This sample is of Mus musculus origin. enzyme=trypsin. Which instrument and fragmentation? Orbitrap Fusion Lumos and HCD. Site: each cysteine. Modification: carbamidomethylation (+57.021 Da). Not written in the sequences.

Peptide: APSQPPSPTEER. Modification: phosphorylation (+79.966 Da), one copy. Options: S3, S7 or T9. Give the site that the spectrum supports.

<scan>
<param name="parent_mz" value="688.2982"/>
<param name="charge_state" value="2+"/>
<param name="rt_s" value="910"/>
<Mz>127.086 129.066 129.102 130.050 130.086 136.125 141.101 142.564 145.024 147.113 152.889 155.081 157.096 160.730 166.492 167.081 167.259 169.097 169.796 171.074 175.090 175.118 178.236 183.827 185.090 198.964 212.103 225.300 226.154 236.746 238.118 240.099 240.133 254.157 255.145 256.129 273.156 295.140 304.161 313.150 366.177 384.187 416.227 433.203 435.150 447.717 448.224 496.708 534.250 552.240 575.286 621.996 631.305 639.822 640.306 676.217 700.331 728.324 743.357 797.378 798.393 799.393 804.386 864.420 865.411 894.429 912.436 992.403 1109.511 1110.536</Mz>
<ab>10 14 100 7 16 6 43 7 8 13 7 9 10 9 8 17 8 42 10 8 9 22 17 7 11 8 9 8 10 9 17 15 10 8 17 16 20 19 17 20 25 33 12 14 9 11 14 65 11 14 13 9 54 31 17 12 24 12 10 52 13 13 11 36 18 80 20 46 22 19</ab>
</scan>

The modification is located at S7, i.e. APSQPPS(+79.97)PTEER. S7 fits y4 at 534.250 and y5 at 631.305; the alternative, T9, fails to. The assignment to S7 agrees with b4 at 384.187, y8 2+ at 496.708 and y8 at 992.403, while the assignment to S3 does not.

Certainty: 99%
Marked peaks: a2 at 141.10, internal-PS-CO at 157.10, internal-PS-H2O at 167.08, b2 at 169.10, y1 at 175.12, internal-PS at 185.09, b3-H2O at 238.12, b3 at 256.13, internal-PSQ-H2O at 295.14, y2 at 304.16, internal-PSQ at 313.15, b4-H2O at 366.18, b4 at 384.19, y3 at 433.20, y8-H3PO4 2+ at 447.72, y8 2+ at 496.71, y4 at 534.25, y5 at 631.31, y6-H3PO4 at 700.33, y7-H3PO4 at 797.38, y8-H3PO4 at 894.43, y8 at 992.40, y10-H3PO4 at 1109.51